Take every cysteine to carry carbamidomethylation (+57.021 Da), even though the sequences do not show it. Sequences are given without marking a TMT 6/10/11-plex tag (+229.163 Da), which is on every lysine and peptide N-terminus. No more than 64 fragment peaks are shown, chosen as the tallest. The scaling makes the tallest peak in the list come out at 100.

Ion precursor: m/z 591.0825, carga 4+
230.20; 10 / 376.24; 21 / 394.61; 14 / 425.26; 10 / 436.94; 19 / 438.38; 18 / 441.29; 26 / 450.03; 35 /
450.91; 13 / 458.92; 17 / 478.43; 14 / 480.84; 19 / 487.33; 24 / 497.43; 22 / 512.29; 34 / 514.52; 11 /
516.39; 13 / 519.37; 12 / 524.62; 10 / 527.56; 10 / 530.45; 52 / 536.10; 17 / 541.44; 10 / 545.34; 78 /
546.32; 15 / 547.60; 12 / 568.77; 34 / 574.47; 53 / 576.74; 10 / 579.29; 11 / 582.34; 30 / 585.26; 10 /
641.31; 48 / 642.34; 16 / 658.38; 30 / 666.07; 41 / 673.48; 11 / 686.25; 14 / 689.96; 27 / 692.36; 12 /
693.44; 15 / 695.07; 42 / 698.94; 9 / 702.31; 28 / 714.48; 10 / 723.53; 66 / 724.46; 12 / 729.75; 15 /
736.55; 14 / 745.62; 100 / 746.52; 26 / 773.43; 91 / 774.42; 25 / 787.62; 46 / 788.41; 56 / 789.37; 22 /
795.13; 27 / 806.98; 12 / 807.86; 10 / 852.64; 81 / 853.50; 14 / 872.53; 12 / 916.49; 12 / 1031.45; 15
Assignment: TTLIDVTKDQFESHLR - firm
PTMs: only the fixed ones
Molecular formula: C99[13C]8H175N25[15N]2O32
Bonds covered: 11 of 15
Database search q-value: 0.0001
Observed mass: 2360.301 Da
Cleavage: one end was not made by the enzyme
Ion assignments: y3 at 425.26; y7^2 at 458.92; y4 at 512.29; y8^2 at 516.39; y11^3 at 530.45; b3 at 545.34; b3 iso1 at 546.32; y12^3 at 568.77; y5 at 641.31; y5 iso1 at 642.34; b4 at 658.38; b8^2 at 666.07; y9^2 at 695.07; b9-H2O^2 at 714.48; b9^2 at 723.53; y10^2 at 745.62; b5 at 773.43; b5 iso1 at 774.42; b10^2 at 787.62; y6 at 788.41; y6 iso1 at 789.37; y11^2 at 795.13; y12^2 at 852.64; b6 at 872.53; y7 at 916.49; y8 at 1031.45

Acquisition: Species sampled: Rattus norvegicus. Experimental condition: strain: Han Wistar (RjHan:WI); time: 12 weeks on diet; diet: CDAA and CSAA animals mixed in one TMT plex. The proteins underwent trypsin digestion. Instrument and fragmentation method: Orbitrap Fusion Lumos, CID. Fragment tolerance: 0.5 m/z.